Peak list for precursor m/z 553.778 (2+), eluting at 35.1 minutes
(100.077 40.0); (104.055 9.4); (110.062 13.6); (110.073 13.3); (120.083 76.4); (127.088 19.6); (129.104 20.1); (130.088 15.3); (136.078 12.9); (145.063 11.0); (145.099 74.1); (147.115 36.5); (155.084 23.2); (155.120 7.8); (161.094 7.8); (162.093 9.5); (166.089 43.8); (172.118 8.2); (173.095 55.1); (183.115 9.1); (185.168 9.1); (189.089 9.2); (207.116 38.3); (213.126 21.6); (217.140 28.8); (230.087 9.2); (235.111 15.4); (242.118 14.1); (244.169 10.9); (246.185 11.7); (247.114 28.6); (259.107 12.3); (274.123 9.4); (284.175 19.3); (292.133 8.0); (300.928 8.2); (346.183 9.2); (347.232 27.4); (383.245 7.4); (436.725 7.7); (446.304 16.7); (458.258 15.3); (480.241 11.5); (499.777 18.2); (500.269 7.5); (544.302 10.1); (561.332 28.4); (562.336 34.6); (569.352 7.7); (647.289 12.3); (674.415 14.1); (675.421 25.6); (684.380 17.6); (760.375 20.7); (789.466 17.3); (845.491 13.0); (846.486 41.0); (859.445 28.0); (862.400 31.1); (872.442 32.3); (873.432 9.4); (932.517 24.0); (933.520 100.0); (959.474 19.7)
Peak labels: 147.115 -> y1 +K; 284.175 -> y2 +H; 383.245 -> y3 +V; 569.352 -> y5 +SV; 684.380 -> y6 +D; 872.442 -> y8 +GM; 436.725 -> y8 2+; 959.474 -> y9 +S; 480.241 -> y9 2+; 235.111 -> b2 +FS; 292.133 -> b3 +G; 129.104 -> y1-H2O; 130.088 -> y1-NH3; 274.123 -> b3-H2O; 207.116 -> a2; 104.055 -> imm. M; 110.073 -> imm. H; 120.083 -> imm. F
Best match: FSGMDSVVHK
Assignment confidence: 99%
Modified residues: none
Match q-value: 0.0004
Protein: Cellulose biosynthesis cyclic di-GMP-binding regulatory protein BcsB (RAK27_11115, A0AAW9K010)
Location: 177-186
Taxon: Carnobacterium maltaromaticum
Measured neutral mass: 1105.541 Da
Residues the ladder does not order: S6-V7
Probably mixed in: ATSGNIDVTVK (2+, m/z 552.81): 173.095 -> b2; 246.185 -> y2; 347.232 -> y3; 446.304 -> y4; 561.332 -> y5; 674.415 -> y6; 932.517 -> y9

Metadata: Conditions of this sample: material: bacterial cells; medium: meat simulation medium; time: exponential growth phase. The proteins were cleaved with trypsin. Data were collected with HCD fragmentation on Q Exactive HF-X.